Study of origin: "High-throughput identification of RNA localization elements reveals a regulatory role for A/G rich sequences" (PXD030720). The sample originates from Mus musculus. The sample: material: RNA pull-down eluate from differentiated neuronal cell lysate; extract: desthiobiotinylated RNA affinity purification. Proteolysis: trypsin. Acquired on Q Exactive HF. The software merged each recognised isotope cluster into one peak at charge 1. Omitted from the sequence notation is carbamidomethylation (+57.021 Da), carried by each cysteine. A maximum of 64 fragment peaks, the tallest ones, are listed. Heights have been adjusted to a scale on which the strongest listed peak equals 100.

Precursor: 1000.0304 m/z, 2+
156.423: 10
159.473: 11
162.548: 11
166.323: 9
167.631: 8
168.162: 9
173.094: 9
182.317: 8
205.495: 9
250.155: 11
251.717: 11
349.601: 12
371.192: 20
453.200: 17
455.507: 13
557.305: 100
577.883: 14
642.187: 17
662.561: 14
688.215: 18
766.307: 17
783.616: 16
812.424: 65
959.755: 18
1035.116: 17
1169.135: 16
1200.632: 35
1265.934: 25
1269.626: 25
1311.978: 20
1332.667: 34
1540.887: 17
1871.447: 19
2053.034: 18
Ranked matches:
* LAIQEIMSLTSPSAPPTSR (0.60)
* something unlisted (0.40)
Observed mass: 1998.046 Da
Explained peaks:
156.423: 10 ?
159.473: 11 ?
162.548: 11 ?
166.323: 9 ?
167.631: 8 ?
168.162: 9 ?
173.094: 9 ?
182.317: 8 ?
205.495: 9 ?
250.155: 11 ?
251.717: 11 ?
349.601: 12 ?
371.192: 20 int(IQE)
453.200: 17 ?
455.507: 13 ?
557.305: 100 y5
577.883: 14 ?
642.187: 17 ?
662.561: 14 ?
688.215: 18 ?
766.307: 17 ?
783.616: 16 ?
812.424: 65 y8
959.755: 18 ?
1035.116: 17 ?
1169.135: 16 ?
1200.632: 35 y12
1265.934: 25 ?
1269.626: 25 ?
1311.978: 20 ?
1332.667: 34 ?
1540.887: 17 ?
1871.447: 19 ?
2053.034: 18 ?